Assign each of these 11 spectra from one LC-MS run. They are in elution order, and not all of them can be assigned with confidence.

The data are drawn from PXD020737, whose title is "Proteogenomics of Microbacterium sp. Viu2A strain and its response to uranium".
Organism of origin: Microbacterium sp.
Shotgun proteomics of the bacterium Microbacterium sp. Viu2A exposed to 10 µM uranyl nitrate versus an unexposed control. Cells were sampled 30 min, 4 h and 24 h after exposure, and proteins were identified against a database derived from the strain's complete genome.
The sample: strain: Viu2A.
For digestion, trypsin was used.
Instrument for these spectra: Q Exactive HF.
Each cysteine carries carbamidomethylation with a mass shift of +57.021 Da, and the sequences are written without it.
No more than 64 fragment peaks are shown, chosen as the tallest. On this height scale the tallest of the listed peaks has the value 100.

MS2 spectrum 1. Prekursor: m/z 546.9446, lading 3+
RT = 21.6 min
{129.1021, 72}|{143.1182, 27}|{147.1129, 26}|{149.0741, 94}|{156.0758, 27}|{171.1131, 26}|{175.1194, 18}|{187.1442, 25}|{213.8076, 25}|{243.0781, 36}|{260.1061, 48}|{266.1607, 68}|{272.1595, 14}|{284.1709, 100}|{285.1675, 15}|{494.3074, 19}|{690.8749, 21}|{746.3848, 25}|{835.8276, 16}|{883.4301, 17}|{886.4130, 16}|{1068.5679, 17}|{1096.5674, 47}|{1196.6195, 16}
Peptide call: MQNTQRPSAMPIHK
Estimated confidence: fairly high
Monoisotopic mass: 1637.8130 Da
Precursor mass error: -0.6 ppm
Bond coverage: 4 of 13
Source protein: 2-isopropylmalate synthase (leuA, A0AAJ5VDW3)
Location: 1-14
Residues the ladder does not order: M1-Q2, N3-M10, P11-I12
Assigned peaks: y1 147.1129 | y2 284.1709 | y4 494.3074 | b2 260.1061 | y1-H2O 129.1021 | y2-H2O 266.1607 | b2-NH3 243.0781

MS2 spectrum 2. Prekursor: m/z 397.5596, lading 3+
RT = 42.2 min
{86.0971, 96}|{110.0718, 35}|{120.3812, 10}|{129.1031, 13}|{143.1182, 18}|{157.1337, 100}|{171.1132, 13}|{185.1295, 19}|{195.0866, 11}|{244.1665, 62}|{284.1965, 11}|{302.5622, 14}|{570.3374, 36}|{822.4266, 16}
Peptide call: ALAIDHGPAGIR
Estimated confidence: fairly high
Monoisotopic mass: 1189.6568 Da
Precursor mass error: +0.2 ppm
Bond coverage: 3 of 11
Residues the ladder does not order: A1-L2, A3-I4, D5-H6, G7-R12
Assigned peaks: y6 570.3374 | y8 822.4266 | b2 185.1295 | a2 157.1337 | internal GI-CO 143.1182 | internal GI 171.1132 | internal HG 195.0866 | imm L/I 86.0971 | imm H 110.0718

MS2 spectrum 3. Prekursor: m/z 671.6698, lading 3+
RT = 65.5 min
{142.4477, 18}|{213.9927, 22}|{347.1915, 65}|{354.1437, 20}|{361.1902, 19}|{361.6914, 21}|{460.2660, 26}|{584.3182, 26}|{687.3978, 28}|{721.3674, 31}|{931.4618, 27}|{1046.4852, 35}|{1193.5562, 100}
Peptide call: LREQGHVFDDEGAVWVR
Estimated confidence: fairly high
Monoisotopic mass: 2011.9864 Da
Precursor mass error: +0.6 ppm
Bond coverage: 7 of 16
Source protein: Arginine--tRNA ligase (argS, A0AAJ5SH36)
Location: 278-294
Residues the ladder does not order: L1-G5, D10-E11, G12-V14, W15-R17
Assigned peaks: y3 460.2660 | y6 687.3978 | y8 931.4618 | y9 1046.4852 | y10 1193.5562 | b5 584.3182 | b6 721.3674 | b6²⁺ 361.1902

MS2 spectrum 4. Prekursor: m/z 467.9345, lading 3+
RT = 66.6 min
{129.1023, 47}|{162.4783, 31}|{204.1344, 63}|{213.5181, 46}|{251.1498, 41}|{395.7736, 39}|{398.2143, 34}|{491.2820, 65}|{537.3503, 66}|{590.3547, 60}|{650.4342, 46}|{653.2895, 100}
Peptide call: VRPLALVDYEAR
Estimated confidence: fairly high
Monoisotopic mass: 1400.7776 Da
Precursor mass error: +2.9 ppm
Bond coverage: 3 of 11
Residues the ladder does not order: V1-A5, D8-R12
Assigned peaks: y5 653.2895 | b5 537.3503 | b6 650.4342

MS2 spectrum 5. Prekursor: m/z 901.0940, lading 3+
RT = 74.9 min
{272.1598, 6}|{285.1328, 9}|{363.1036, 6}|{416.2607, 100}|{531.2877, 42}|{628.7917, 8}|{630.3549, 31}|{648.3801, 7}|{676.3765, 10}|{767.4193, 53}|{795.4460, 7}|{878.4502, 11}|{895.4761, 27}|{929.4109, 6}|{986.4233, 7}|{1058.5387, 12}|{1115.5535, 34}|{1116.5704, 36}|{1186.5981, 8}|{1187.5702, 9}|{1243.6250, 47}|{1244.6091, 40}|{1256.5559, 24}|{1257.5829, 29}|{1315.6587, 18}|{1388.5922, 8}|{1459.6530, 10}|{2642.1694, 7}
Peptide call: TAVGPIHFACSDMAGAGYQHVDGAIR
Estimated confidence: fairly high
Monoisotopic mass: 2700.2537 Da
Precursor mass error: +2.4 ppm
Bond coverage: 12 of 25
Residues the ladder does not order: T1-V3, G4-H7, F8-D12, M13-A14, G23-R26
Assigned peaks: y4 416.2607 | y5 531.2877 | y6 630.3549 | y7 767.4193 | y8 895.4761 | y9 1058.5387 | y10 1115.5535 | y11 1186.5981 | y12 1243.6250 | b3 272.1598 | b7 676.3765 | b12 1256.5559 | b12²⁺ 628.7917 | y8-NH3 878.4502 | a7 648.3801 | internal HF 285.1328

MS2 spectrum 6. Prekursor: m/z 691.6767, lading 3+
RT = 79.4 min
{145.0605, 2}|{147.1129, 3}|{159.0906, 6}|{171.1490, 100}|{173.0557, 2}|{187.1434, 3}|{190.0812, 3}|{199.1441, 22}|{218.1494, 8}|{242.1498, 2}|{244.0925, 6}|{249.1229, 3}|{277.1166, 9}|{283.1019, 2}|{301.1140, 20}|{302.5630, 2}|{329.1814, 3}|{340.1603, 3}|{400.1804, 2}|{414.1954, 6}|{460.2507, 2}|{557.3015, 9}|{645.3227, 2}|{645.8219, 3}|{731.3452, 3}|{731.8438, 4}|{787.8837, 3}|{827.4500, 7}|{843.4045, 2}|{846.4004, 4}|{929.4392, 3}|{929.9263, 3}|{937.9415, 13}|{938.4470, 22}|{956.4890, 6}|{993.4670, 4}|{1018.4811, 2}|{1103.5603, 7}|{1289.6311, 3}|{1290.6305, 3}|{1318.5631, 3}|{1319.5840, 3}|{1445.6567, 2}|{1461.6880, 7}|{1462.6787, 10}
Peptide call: VVGDQLGDWFERNPNQAK
Estimated confidence: high
Monoisotopic mass: 2072.0076 Da
Precursor mass error: +0.3 ppm
Bond coverage: 11 of 17
Source protein: DNA gyrase subunit B (gyrB, A0AAJ5VBE1)
Location: 401-418
Residues the ladder does not order: G3-Q5, G7-D8, R12-N13, N15-Q16
Assigned peaks: y1 147.1129 | y2 218.1494 | y4 460.2507 | y5 557.3015 | y7 827.4500 | y8 956.4890 | y9 1103.5603 | y10 1289.6311 | y10²⁺ 645.3227 | y12 1461.6880 | y12²⁺ 731.3452 | y13²⁺ 787.8837 | y16²⁺ 937.9415 | b2 199.1441 | y3-NH3 329.1814 | y14-NH3²⁺ 843.4045 | a2 171.1490 | internal GD-CO 145.0605 | internal GD 173.0557 | internal QL 242.1498 | internal DQ 244.0925 | internal FE-CO 249.1229 | internal FE 277.1166 | internal GDQ 301.1140 | internal PNQ 340.1603 | internal VGDQ 400.1804 | internal GDQL 414.1954 | imm W 159.0906 | y10²⁺ M+1 645.8219 | y12²⁺ M+1 731.8438 | y16²⁺ M+1 938.4470 | y10 M+1 1290.6305 | y12 M+1 1462.6787

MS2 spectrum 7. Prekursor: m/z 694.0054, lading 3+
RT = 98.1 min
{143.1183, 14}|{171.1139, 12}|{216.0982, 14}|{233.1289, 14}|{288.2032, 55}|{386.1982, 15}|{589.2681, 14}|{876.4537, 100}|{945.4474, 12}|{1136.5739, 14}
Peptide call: NTLGIDASGDPYPTFQDLR
Estimated confidence: fairly high
Monoisotopic mass: 2078.9909 Da
Precursor mass error: +1.7 ppm
Bond coverage: 4 of 18
Residues the ladder does not order: N1-T2, L3-D10, P11-Y12, P13-D17, L18-R19
Assigned peaks: y2 288.2032 | y7 876.4537 | y9 1136.5739 | b2 216.0982 | internal LG-CO 143.1183 | internal LG 171.1139

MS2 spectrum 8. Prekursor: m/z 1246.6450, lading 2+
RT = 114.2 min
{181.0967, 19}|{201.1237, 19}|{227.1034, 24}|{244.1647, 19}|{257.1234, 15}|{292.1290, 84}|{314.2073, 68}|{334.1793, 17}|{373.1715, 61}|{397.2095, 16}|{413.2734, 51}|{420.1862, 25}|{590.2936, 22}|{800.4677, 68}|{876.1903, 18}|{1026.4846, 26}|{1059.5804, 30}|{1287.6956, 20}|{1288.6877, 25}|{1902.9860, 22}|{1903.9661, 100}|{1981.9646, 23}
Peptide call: AVYQQPFEEIEVTSAPALFQPK
Estimated confidence: fairly high
Monoisotopic mass: 2491.2635 Da
Precursor mass error: +4.8 ppm
Bond coverage: 6 of 21
Residues the ladder does not order: A1-Y3, P6-I10, E11-V12, T13-A15, P16-Q20, P21-K22
Assigned peaks: y2 244.1647 | y7 800.4677 | y10 1059.5804 | y12 1287.6956 | y17 1902.9860 | b3 334.1793 | b5 590.2936 | internal YQQ 420.1862 | y12 M+1 1288.6877

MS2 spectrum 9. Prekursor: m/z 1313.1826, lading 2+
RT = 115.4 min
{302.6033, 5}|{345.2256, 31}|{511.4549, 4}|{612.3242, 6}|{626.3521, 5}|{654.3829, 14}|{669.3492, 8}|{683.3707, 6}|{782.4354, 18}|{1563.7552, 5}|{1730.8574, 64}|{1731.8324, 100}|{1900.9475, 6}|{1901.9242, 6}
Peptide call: VVIAAAEAGIPAPAFSSSLSYYDGIR
Estimated confidence: low
Assigned peaks: y3 345.2256 | y18 1900.9475 | b7 654.3829 | b9 782.4354

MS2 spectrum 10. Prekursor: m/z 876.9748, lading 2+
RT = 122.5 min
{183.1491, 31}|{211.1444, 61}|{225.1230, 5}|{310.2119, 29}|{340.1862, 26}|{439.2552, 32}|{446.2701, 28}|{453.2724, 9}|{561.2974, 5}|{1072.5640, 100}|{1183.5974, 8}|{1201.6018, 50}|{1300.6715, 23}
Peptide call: [+42.0106]-SIPLVEPTALEDGTLR
Estimated confidence: fairly high
Monoisotopic mass: 1751.9305 Da
Precursor mass error: +2.6 ppm
Bond coverage: 6 of 15
Residues the ladder does not order: S1-P3, P7-E11, G13-R16
Assigned peaks: y4 446.2701 | y5 561.2974 | y10 1072.5640 | y11 1201.6018 | y12 1300.6715 | b3 340.1862 | b4 453.2724 | y11-H2O 1183.5974 | b2-H2O 225.1230 | internal IP-CO 183.1491 | internal IP 211.1444 | internal PLV 310.2119 | internal PLVE 439.2552

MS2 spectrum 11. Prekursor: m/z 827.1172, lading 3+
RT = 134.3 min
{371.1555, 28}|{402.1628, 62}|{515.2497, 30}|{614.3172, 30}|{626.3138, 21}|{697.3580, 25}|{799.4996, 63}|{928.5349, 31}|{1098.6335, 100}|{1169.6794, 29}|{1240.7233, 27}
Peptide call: DASGALVPASDALAAAGIEPLTLVEK
Estimated confidence: fairly high
Monoisotopic mass: 2478.3217 Da
Precursor mass error: +3.2 ppm
Bond coverage: 8 of 25
Source protein: Histidine ammonia-lyase (hutH, A0AAJ6ANP9)
Location: 168-193
Residues the ladder does not order: D1-A5, P8-A14, G17-I18, P20-K26
Assigned peaks: y7 799.4996 | y8 928.5349 | y10 1098.6335 | y11 1169.6794 | y12 1240.7233 | b5 402.1628 | b6 515.2497 | b7 614.3172 | internal PASD 371.1555